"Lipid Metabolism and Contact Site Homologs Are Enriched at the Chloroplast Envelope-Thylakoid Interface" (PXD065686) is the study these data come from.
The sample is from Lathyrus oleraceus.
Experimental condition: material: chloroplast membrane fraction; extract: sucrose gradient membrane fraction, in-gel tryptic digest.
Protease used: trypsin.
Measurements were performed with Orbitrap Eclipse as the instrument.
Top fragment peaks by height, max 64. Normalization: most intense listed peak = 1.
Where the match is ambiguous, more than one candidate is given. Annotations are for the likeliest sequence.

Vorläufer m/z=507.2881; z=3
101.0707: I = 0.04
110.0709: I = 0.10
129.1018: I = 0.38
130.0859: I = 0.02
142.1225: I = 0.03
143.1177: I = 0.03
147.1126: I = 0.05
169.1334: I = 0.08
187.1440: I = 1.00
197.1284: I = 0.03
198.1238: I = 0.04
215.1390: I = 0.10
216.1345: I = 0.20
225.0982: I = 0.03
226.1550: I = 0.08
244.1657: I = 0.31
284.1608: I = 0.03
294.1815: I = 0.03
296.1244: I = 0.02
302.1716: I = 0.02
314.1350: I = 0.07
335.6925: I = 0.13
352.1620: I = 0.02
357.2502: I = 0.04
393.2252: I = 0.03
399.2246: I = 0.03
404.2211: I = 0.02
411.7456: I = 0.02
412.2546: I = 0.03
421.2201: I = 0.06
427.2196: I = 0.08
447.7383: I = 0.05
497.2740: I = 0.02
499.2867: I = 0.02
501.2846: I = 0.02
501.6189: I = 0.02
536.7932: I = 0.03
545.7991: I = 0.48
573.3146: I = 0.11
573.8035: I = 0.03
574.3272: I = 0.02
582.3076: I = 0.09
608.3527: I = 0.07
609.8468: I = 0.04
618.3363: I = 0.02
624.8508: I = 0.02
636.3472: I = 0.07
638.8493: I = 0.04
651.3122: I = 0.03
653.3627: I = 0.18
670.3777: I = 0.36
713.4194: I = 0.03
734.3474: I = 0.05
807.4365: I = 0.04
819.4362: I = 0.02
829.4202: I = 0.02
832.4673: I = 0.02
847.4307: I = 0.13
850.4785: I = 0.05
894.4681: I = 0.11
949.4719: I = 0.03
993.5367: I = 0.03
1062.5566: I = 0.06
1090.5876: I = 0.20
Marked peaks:
187.1440,a2
545.7991,y10^2
129.1018,y1-H2O
670.3777,y6
244.1657,y2
1090.5876,y10
216.1345,int. SK
653.3627,y12^2
335.6925,y6^2
894.4681,y8
110.0709,H immonium
215.1390,b2
582.3076,b11^2
427.2196,int. PSEL
226.1550,y2-H2O
314.1350,int. PSE
421.2201,int. PVSH
850.4785,b8
147.1126,y1
447.7383,y8^2
638.8493,b12^2
807.4365,y7
357.2502,y3
609.8468,y11^2
198.1238,int. SK-H2O
197.1284,b2-H2O
993.5367,y9
536.7932,y10-H2O^2
284.1608,b3-H2O
713.4194,b7
412.2546,b4-H2O
225.0982,int. SH
296.1244,int. PSE-H2O
130.0859,y1-NH3
404.2211,y7^2
501.6189,precursor-H2O^3+i
497.2740,y9^2
832.4673,b8-H2O
501.2846,precursor-H2O^3
302.1716,b3
Best candidate: TISKPVSHPSELPK (firm, 99%)
Molecular formula: C68H114N18O21 | Monoisotopic mass: 1518.8406 Da | Matched intensity: 82% | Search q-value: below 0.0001 | Taxon: Pisum sativum | Order not fixed by the main ion series: T1-I2, P9-E11